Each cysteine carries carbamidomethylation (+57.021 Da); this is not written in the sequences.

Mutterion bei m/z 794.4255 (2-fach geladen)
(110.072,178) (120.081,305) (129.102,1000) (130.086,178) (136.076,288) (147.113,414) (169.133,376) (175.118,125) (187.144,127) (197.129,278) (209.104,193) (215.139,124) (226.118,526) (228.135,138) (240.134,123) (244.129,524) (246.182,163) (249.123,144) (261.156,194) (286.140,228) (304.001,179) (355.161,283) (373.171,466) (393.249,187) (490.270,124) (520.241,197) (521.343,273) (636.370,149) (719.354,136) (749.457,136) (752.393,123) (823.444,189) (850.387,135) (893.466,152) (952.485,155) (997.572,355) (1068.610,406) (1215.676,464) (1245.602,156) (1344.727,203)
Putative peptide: DKEFATFIDKFVK [0.99]
PTMs: none | Monoisotopic mass: 1586.8344 Da | Mass error: +1.3 ppm | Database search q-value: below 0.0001 | Protein match: Amino acid ABC transporter (HCBAA847_0936, A0AAI8QGW9) | Location: 231-243 | Organism: Helicobacter cinaedi | Precursor neutral mass: 1586.836 Da
Peak identities: 120.081 = imm(F); 129.102 = y1-H2O+; 130.086 = y1-NH3+; 147.113 = y1+; 226.118 = b2-H2O+; 244.129 = b2+; 246.182 = y2+; 249.123 = internal TF; 355.161 = b3-H2O+; 373.171 = b3+; 393.249 = y3+; 490.270 = internal DKFV; 520.241 = b4+; 521.343 = y4+; 636.370 = y5+; 749.457 = y6+; 952.485 = b8+; 997.572 = y8+; 1068.610 = y9+; 1215.676 = y10+; 1344.727 = y11+

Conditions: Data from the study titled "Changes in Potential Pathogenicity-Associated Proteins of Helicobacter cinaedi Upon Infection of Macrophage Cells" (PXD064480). The sample was taken from Helicobacter cinaedi CCUG 18818 = ATCC BAA-847. Conditions of this sample: strain: ATCC BAA-847. The digest was prepared with trypsin. These spectra were measured on Q Exactive HF.